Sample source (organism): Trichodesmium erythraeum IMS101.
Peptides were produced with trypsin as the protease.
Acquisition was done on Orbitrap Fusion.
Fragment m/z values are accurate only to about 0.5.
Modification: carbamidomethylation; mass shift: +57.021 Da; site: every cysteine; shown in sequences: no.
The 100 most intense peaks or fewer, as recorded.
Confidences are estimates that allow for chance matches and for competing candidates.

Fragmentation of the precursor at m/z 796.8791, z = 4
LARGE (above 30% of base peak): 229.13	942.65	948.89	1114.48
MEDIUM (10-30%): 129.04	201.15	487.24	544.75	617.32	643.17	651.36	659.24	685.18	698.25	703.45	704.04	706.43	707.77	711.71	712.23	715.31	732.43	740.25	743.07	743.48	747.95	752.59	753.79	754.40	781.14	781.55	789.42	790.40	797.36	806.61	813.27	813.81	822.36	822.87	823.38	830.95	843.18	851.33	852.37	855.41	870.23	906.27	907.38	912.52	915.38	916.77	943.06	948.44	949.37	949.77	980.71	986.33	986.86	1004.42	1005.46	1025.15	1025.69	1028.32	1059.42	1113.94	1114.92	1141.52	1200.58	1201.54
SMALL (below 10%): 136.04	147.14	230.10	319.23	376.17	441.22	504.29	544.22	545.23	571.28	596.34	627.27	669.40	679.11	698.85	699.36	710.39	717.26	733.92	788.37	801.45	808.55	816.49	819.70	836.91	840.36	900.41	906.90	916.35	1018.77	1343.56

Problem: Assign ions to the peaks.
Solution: 147.14 y1 +K, 319.23 y3 +TA, 376.17 y4 +G, 504.29 y5 +Q, 617.32 y6 +I, 732.43 y7 +D, 789.42 y8 +G, 1004.42 y10 +SQ, 1141.52 y11 +H, 1343.56 y13 +SD, 753.79 y14++ +Y, 822.36 y15++ +H, 1059.42 y19++, 948.89 y25+++, 229.13 b2 +LD, 487.24 y5-NH3, 942.65 y25-H2O+++, 201.15 a2 or y2-NH3, 840.36 b14++ or y22+++, 136.04 immonium Y, 1005.46 y10 M+1

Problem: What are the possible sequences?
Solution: LDLPNNDREPYTIHYSDHSQGDIQGTAK
Posterior probability: 0.99